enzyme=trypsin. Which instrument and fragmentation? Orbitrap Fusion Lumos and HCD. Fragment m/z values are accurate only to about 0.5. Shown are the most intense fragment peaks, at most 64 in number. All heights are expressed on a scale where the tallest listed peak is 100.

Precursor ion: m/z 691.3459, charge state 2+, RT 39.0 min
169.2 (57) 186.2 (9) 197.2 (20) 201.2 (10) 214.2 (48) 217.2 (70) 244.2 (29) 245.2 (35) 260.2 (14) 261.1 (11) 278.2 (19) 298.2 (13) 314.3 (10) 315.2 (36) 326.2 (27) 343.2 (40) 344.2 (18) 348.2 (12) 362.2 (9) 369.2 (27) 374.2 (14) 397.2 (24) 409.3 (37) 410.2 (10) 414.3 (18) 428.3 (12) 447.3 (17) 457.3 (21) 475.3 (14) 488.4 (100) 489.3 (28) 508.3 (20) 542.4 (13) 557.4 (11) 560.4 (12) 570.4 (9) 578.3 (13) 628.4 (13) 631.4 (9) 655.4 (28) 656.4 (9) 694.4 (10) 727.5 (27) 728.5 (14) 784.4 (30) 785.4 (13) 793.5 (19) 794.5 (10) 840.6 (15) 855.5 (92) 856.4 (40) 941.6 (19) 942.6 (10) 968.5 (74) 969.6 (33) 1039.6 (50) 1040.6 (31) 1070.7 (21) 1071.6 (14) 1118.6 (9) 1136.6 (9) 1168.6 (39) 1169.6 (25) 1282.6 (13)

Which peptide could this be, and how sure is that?
VNEALAEFVMMK
Assignment confidence: confident, 99%

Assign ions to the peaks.
a2	186.2
b2-NH3	197.2
b2	214.2
y2-H2O	260.2
y2	278.2
a3	315.2
b3-NH3	326.2
b3	343.2
b4-NH3	397.2
y3	409.3
y3 isotope	410.2
b4	414.3
y7^2+	428.3
y4	508.3
a6	570.4
y5	655.4
y5 isotope	656.4
b7	727.5
b7 isotope	728.5
y6	784.4
y6 isotope	785.4
y7	855.5
y7 isotope	856.4
y8	968.5
y8 isotope	969.6
y9	1039.6
y9 isotope	1040.6
y10	1168.6
y10 isotope	1169.6
y11	1282.6

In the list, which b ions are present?
b2, b3, b4 and b7.

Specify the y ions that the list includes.
y2, y3, y4, y5, y6, y7, y8, y9, y10 and y11.